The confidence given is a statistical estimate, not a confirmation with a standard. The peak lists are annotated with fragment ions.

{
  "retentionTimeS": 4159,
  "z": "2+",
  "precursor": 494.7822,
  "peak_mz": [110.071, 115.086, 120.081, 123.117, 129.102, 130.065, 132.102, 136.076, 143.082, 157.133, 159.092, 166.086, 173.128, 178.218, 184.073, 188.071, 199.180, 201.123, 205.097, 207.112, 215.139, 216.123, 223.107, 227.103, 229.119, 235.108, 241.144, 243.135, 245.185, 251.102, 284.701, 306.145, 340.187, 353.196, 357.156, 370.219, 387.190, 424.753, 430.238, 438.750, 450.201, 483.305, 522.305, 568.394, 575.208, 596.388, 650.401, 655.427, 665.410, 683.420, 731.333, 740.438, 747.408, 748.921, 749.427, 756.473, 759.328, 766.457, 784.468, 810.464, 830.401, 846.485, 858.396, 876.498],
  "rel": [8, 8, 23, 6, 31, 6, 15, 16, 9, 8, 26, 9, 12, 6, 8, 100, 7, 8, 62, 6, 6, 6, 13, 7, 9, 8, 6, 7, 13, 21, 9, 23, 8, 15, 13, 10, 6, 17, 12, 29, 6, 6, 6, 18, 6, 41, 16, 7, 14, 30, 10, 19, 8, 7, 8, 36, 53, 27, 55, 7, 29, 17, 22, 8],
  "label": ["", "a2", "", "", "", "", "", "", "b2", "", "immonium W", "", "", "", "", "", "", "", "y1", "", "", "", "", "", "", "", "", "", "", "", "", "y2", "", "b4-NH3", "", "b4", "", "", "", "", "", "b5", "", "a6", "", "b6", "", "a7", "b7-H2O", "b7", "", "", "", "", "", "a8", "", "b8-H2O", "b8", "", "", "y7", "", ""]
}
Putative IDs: {"AAARLLSTW": 0.99}
Modified residues: none
Error: -0.3 ppm
Intensity explained: 38%
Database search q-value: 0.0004
Source protein: Inositol 1,4,5-trisphosphate receptor-interacting protein-like 2 (ITPRIPL2, Q3MIP1)
Location: 492-500
Residues whose order the peaks leave open: A3-R4

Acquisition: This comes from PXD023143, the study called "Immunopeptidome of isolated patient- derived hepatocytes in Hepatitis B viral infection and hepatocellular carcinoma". Biological source: Homo sapiens. The sample: extract: HLA-I bound peptides (immunoprecipitation). Take into account that no protease digestion was applied to these peptides. MS/MS on Orbitrap Fusion Lumos, fragmentation by HCD.